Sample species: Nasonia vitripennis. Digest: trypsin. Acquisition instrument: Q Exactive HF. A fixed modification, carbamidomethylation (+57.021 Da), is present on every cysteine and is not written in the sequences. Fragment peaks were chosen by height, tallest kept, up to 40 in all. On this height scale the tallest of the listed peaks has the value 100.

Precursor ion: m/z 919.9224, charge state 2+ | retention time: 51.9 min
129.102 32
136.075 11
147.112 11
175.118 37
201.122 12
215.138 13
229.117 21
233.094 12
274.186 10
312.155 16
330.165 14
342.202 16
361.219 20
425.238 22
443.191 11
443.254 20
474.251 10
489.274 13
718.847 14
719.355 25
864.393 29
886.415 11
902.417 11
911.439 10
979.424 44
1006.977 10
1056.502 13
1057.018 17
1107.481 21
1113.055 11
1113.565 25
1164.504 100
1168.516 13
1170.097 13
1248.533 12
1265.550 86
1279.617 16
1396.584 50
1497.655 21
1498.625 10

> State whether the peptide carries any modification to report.
No reportable modification.

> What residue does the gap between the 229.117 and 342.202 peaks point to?
The gap comes to 113.085. The residue that fits is leucine or isoleucine (L/I), residue mass 113.084.

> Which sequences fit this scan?
LDLTMTGQDCNTQSVR
How sure: 99%
Other possibilities: none found

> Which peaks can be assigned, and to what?
- y1, 175.12
- a2, 201.12
- internal LT, 215.14
- b2, 229.12
- internal TM, 233.09
- y2, 274.19
- internal DLT-H2O, 312.16
- internal DLT, 330.17
- b3, 342.20
- y3, 361.22
- b4-H2O, 425.24
- b4, 443.25
- y4, 489.27
- y7, 864.39
- y8, 979.42
- y9, 1107.48
- y10, 1164.50
- y11-NH3, 1248.53
- y11, 1265.55
- y12, 1396.58
- y13, 1497.66